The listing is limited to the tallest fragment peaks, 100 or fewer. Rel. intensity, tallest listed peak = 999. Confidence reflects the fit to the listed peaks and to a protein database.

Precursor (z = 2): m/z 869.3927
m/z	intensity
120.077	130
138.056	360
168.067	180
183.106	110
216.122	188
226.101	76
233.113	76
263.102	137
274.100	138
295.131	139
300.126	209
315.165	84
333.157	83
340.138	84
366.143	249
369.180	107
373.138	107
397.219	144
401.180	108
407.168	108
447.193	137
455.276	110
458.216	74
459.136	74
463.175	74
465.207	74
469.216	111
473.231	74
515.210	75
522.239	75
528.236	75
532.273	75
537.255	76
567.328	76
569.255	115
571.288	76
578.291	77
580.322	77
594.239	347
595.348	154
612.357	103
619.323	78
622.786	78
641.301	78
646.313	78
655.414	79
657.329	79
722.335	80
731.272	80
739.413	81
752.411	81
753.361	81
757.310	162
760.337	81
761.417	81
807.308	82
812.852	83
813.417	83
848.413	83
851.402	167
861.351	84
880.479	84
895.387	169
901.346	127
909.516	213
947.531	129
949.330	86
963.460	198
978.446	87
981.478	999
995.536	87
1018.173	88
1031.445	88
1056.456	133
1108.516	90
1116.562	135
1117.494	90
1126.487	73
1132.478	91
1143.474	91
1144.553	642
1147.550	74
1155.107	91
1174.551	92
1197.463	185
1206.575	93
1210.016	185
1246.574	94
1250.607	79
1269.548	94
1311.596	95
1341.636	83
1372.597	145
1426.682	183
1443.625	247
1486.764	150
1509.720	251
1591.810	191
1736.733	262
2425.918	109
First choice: IPRNNPSSDYPSDFE
ID confidence: 0.90
Formula: C75H108N20O28
Error: +3.8 ppm
Intensity explained: 30%
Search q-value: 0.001
Source protein: Membrane-bound transcription factor site-1 protease (MBTPS1, Q14703)
Residues: 88-102
Protein's organism: Homo sapiens
Neutral mass: 1736.771 Da
Labelled peaks: {"295.13": "y2", "300.13": "PSD internal", "447.19": "PSDF internal", "578.29": "b5-NH3", "594.24": "y5", "595.35": "b5", "722.34": "b13 2+", "757.31": "y6", "761.42": "b7-H2O", "812.85": "y14 2+", "963.46": "b9-H2O", "981.48": "b9", "1116.56": "a10", "1143.47": "y10", "1144.55": "b10", "1311.60": "b12-NH3", "1443.63": "b13"}

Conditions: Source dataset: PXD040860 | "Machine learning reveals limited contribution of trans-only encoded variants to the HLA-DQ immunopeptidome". Species: Homo sapiens. The sample: run type: fraction series; strain: IHW09063; material: HLA-homozygous B lymphoblastoid cells; medium: RPMI with 15% fetal bovine serum and sodium pyruvate; extract: HLA-DQ-bound peptides (SPVL3 antibody affinity eluate); fraction: RP-HPLC fraction 19. No protease digestion was performed before the peptides were measured. For these measurements the instrument was TripleTOF 5600.